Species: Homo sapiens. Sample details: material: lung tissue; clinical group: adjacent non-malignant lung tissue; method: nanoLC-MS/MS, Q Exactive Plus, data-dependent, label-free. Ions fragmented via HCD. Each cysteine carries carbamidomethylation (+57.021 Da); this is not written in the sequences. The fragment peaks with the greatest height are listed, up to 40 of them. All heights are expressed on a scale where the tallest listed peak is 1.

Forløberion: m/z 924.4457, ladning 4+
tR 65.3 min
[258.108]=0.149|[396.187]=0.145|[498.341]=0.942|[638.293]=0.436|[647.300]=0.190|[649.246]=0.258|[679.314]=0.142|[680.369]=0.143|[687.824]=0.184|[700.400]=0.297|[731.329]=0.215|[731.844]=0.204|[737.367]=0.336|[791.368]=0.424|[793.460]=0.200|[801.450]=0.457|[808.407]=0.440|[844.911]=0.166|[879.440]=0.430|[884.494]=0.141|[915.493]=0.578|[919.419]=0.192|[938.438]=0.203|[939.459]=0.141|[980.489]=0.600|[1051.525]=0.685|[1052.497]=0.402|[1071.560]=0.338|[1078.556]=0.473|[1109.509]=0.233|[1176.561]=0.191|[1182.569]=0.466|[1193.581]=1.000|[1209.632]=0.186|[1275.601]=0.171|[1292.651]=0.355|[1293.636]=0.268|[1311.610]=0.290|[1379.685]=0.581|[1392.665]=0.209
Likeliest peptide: VFSYGPEKIQGM[Oxidation]EHLENGPSVSVDYNTSDPLIR (90%)
Mods: oxidation on M12; Precursor error: -2.3 ppm; Share of listed intensity explained: 36%; Cleavages seen: 8 of 32; Protein: Tensin-1 (TNS1, Q9HBL0); Precursor neutral mass: 3693.754 Da; Residues the ladder does not order: V1-V21, S28-D29, P30-R33
Ions assigned: 1193.581 = y10, 498.341 = y4, 1379.685 = y12, 915.493 = y8, 1078.556 = y9, 801.450 = y7, 1292.651 = y11, 700.400 = y6, 1176.561 = y10-NH3